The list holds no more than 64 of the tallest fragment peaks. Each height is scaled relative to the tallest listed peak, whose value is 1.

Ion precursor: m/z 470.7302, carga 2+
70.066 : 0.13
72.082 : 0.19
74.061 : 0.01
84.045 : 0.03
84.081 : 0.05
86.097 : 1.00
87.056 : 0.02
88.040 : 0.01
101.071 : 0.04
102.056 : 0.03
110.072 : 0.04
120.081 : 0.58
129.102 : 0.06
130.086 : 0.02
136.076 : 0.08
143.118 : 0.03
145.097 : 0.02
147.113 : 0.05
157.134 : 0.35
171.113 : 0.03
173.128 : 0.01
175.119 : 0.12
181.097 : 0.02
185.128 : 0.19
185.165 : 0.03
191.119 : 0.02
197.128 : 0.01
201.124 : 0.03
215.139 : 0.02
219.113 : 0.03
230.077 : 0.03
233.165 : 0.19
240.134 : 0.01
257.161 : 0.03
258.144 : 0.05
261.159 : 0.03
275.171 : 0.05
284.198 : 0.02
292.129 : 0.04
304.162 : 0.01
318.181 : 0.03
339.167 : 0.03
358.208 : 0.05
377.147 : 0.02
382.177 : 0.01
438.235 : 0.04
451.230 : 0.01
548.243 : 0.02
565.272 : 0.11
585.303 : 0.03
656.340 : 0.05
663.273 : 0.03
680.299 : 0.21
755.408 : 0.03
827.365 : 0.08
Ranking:
- LFDNFER (confident)
Chemical formula: C43H61N11O13 | Calculated monoisotopic mass: 939.4450 Da | Error: +0.9 ppm | Observed mass: 939.446 Da | Residues the ladder does not order: none
Annotation: imm L/I = 86.10, imm F = 120.08, y5 = 680.30, a2 = 233.17, y1 = 175.12, y4 = 565.27, y6 = 827.37, b2 = 261.16, imm E-H2O = 84.05, int(DN) = 230.08, imm E = 102.06, y5-NH3 = 663.27, y4-NH3 = 548.24, imm N = 87.06, int(FDN) = 377.15, imm D = 88.04, y2 = 304.16, y3 = 451.23
Probably mixed in: ALVAFYQK (2+, m/z 470.27): y1 = 147.11, b2 = 185.13, y2 = 275.17, b3 = 284.20, y3 = 438.24, y4 = 585.30, y5 = 656.34, y6 = 755.41

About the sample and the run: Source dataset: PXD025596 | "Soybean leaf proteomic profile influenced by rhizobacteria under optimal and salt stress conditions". Sample origin: Glycine max. Digested with trypsin. The mass spectrometer was Q Exactive HF.